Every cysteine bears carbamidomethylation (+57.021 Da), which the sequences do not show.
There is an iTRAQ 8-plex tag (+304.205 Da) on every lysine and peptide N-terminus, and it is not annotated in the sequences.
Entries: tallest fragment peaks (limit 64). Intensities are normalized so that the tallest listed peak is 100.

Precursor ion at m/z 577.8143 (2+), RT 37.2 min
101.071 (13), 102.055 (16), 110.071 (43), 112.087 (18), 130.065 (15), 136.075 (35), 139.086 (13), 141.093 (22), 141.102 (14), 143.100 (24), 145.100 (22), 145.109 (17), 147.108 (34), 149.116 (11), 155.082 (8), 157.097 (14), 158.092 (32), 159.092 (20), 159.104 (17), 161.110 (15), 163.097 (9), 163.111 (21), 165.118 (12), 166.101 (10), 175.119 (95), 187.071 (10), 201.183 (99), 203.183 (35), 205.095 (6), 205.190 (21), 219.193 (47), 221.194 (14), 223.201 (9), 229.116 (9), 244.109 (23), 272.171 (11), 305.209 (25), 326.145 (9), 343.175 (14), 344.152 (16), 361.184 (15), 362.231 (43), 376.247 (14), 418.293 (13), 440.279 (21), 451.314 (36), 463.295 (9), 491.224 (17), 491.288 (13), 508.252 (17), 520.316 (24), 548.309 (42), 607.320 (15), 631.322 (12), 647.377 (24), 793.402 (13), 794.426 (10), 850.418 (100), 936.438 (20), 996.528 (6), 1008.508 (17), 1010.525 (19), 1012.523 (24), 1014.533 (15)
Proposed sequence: GWVFGER (confidence 95%)
Modifications: only the fixed ones
Elemental formula: C47[13C]7H79N14[15N]O13
Monoisotopic mass: 1153.6187 Da
Precursor mass error: -4.0 ppm
Share of listed intensity explained: 29%
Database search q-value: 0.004
Neutral mass: 1153.614 Da
Order not fixed by the main ion series: G5-E6
Labelled peaks: 175.119 is y1, 361.184 is y3, 508.252 is y4, 607.320 is y5, 793.402 is y6, 362.231 is b1, 548.309 is b2, 647.377 is b3, 158.092 is y1-NH3, 343.175 is y3-H2O, 344.152 is y3-NH3, 491.224 is y4-NH3, 520.316 is a2, 102.055 is immonium E, 112.087 is immonium R-NH3, 159.092 is immonium W

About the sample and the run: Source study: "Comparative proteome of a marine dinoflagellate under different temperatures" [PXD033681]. Organism: Prorocentrum donghaiense. Digest: trypsin. Acquisition: HCD on Q Exactive.